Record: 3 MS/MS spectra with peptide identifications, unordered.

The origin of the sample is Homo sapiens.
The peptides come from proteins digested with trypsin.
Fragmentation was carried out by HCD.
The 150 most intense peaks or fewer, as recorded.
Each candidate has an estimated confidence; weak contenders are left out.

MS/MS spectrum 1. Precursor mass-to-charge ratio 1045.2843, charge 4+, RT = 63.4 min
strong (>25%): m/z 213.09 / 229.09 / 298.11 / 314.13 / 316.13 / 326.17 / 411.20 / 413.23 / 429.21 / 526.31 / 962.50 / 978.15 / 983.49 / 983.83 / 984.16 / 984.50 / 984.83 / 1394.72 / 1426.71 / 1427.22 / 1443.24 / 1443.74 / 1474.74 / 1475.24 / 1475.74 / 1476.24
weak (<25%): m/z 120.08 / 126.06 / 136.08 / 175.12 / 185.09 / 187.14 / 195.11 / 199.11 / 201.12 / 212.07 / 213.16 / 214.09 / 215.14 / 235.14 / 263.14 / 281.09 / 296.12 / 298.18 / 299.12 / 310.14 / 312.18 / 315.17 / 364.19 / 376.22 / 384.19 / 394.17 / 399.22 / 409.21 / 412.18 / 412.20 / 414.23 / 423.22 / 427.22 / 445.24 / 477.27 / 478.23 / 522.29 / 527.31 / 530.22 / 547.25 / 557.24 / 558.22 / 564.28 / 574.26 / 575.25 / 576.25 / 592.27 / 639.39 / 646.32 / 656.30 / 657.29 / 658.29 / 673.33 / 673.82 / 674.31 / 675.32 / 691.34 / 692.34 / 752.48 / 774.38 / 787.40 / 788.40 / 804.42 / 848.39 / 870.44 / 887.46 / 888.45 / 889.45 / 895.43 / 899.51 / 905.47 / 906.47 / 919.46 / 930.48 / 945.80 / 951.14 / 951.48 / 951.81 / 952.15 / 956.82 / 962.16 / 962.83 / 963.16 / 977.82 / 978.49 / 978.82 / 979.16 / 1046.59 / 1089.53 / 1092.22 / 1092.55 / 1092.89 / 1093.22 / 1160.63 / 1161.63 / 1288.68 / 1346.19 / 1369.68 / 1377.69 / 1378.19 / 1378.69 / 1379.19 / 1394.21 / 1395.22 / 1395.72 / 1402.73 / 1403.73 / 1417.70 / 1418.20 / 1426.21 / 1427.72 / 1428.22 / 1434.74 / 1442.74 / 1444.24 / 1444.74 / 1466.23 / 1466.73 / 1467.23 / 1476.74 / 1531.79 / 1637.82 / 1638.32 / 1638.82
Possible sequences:
1) NNSLYVLTPDLPPPSSSSHAGALQESLNQNFM[Oxidation]LIITHR (secure)
Bonds covered: 20 of 37 | Order not fixed by the main ion series: P9-L11, P14-L27, N30-F31
Fragment matches: 175.12 y1 | 312.18 y2 | 413.23 y3 | 526.31 y4 | 639.39 y5 | 752.48 y6 | 899.51 y7 | 1160.63 y9 | 1288.68 y10 | 1402.73 y11 | 1377.69 y25^2+ | 1426.21 y26^2+ | 951.14 y26^3+ | 1474.74 y27^2+ | 983.49 y27^3+ | 229.09 b2 | 316.13 b3 | 429.21 b4 | 592.27 b5 | 691.34 b6 | 804.42 b7 | 905.47 b8 | 1394.21 y26-CH4SO^2+ | 1417.70 y26-NH3^2+ | 1442.74 y27-CH4SO^2+ | 1466.23 y27-NH3^2+ | 212.07 b2-NH3 | 298.11 b3-H2O | 411.20 b4-H2O | 412.18 b4-NH3 | 574.26 b5-H2O | 575.25 b5-NH3 | 673.33 b6-H2O | 674.31 b6-NH3 | 787.40 b7-NH3 | 887.46 b8-H2O | 888.45 b8-NH3 | 564.28 a5 | 185.09 internal-PS | 187.14 internal-LT-CO | 195.11 internal-PP | 199.11 internal-TP | 201.12 internal-SL | 213.09 internal-PD | 213.16 internal-VL | 215.14 internal-LT | 235.14 internal-YV-CO | 263.14 internal-YV | 296.12 internal-TPD-H2O | 314.13 internal-TPD | 315.17 internal-NSL | 326.17 internal-PDL | 364.19 internal-SLY | 376.22 internal-LYV | 423.22 internal-PDLP | 427.22 internal-LTPD | 477.27 internal-YVLT | 478.23 internal-NSLY | 120.08 imm F | 136.08 imm Y | 214.09 internal-PD isotope | 299.12 b3-H2O isotope | 412.20 b4-H2O isotope | 414.23 y3 isotope | 527.31 y4 isotope | 576.25 b5-NH3 isotope | 675.32 b6-NH3 isotope | 692.34 b6 isotope | 788.40 b7-NH3 isotope | 889.45 b8-NH3 isotope | 906.47 b8 isotope | 951.48 y26^3+ isotope | 951.81 y26^3+ 2nd isotope | 952.15 y26^3+ 3rd isotope | 983.83 y27^3+ isotope | 984.16 y27^3+ 2nd isotope | 984.50 y27^3+ 3rd isotope | 1161.63 y9 isotope | 1378.19 y25^2+ isotope | 1378.69 y25^2+ 2nd isotope | 1379.19 y25^2+ 3rd isotope | 1394.72 y26-CH4SO^2+ isotope | 1395.22 y26-CH4SO^2+ 2nd isotope | 1395.72 y26-CH4SO^2+ 3rd isotope | 1403.73 y11 isotope | 1418.20 y26-NH3^2+ isotope | 1426.71 y26^2+ isotope | 1427.22 y26^2+ 2nd isotope | 1427.72 y26^2+ 3rd isotope | 1443.24 y27-CH4SO^2+ isotope | 1443.74 y27-CH4SO^2+ 2nd isotope | 1444.24 y27-CH4SO^2+ 3rd isotope | 1466.73 y27-NH3^2+ isotope | 1467.23 y27-NH3^2+ 2nd isotope | 1475.24 y27^2+ isotope | 1475.74 y27^2+ 2nd isotope | 1476.24 y27^2+ 3rd isotope

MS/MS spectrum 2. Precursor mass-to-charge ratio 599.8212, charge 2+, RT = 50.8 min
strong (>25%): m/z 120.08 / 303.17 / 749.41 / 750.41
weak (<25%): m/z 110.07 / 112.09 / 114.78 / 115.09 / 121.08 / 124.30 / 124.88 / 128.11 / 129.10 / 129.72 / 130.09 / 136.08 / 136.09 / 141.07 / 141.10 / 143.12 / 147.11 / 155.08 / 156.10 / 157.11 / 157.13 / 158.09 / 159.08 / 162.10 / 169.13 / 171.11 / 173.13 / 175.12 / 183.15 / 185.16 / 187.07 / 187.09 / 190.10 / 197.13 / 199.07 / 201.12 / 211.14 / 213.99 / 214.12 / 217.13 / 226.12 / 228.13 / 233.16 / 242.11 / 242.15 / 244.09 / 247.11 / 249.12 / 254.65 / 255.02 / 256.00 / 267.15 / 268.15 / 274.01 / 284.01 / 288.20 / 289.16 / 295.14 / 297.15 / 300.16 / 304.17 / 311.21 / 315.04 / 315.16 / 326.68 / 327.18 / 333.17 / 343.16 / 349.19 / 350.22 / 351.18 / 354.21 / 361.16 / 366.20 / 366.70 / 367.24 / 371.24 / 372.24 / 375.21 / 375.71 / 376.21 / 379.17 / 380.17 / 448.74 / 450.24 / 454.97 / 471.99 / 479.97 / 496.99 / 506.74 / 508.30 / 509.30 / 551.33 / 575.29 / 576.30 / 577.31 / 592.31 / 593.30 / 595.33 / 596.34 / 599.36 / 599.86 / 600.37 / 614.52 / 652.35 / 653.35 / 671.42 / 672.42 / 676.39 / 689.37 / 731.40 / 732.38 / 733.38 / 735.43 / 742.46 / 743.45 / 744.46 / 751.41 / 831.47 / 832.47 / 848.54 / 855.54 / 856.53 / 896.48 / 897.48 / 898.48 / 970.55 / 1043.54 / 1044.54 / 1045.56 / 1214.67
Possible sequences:
1) [Acetyl]-IFFPGSHPVR (secure)
Bonds covered: 8 of 9 | Order not fixed by the main ion series: P8-V9
Fragment matches: 175.12 y1 | 371.24 y3 | 508.30 y4 | 595.33 y5 | 652.35 y6 | 326.68 y6^2+ | 749.41 y7 | 375.21 y7^2+ | 896.48 y8 | 448.74 y8^2+ | 1043.54 y9 | 156.10 b1 | 303.17 b2 | 450.24 b3 | 157.11 y1-H2O | 158.09 y1-NH3 | 354.21 y3-NH3 | 289.16 y5-H2O^2+ | 731.40 y7-H2O | 732.38 y7-NH3 | 366.20 y7-H2O^2+ | 128.11 a1 | 155.08 internal-PG | 169.13 internal-PV-CO | 197.13 internal-PV | 242.11 internal-PGS | 267.15 internal-FF-CO | 295.14 internal-FF | 379.17 internal-PGSH | 575.29 internal-PGSHPV | 110.07 imm H | 112.09 imm R-NH3 | 120.08 imm F | 121.08 imm F isotope | 268.15 internal-FF-CO isotope | 304.17 b2 isotope | 327.18 y6^2+ isotope | 366.70 y7-H2O^2+ isotope | 372.24 y3 isotope | 375.71 y7^2+ isotope | 376.21 y7^2+ 2nd isotope | 380.17 internal-PGSH isotope | 509.30 y4 isotope | 596.34 y5 isotope | 653.35 y6 isotope | 733.38 y7-NH3 isotope | 750.41 y7 isotope | 751.41 y7 2nd isotope | 897.48 y8 isotope | 898.48 y8 2nd isotope | 1044.54 y9 isotope

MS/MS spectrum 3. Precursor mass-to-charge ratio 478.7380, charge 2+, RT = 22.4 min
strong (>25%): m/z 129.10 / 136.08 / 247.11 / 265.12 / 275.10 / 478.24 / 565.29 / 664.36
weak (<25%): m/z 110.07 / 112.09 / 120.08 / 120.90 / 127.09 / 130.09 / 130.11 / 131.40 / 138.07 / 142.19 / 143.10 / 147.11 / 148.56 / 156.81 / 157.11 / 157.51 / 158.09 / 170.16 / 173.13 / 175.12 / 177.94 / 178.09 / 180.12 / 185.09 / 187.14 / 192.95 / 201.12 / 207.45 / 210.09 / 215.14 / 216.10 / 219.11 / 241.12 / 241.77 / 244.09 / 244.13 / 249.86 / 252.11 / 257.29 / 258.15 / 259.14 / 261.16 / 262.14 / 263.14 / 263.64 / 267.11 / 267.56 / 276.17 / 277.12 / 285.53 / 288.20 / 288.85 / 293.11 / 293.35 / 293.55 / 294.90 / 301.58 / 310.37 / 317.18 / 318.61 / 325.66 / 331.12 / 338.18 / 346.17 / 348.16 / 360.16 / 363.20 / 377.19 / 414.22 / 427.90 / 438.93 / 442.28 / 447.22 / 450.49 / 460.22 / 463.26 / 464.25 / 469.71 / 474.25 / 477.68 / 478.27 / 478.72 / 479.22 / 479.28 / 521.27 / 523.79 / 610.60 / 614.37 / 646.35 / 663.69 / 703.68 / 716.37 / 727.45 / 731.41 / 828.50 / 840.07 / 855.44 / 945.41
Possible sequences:
1) [Acetyl]-SYVTTSTR (secure)
Bonds covered: 7 of 7 | Order not fixed by the main ion series: none
Fragment matches: 175.12 y1 | 276.17 y2 | 363.20 y3 | 464.25 y4 | 565.29 y5 | 664.36 y6 | 414.22 y7^2+ | 293.11 b2 | 157.11 y1-H2O | 158.09 y1-NH3 | 259.14 y2-NH3 | 346.17 y3-NH3 | 447.22 y4-NH3 | 646.35 y6-H2O | 275.10 b2-H2O | 265.12 a2 | 173.13 internal-VT-CO | 201.12 internal-VT | 112.09 imm R-NH3 | 136.08 imm Y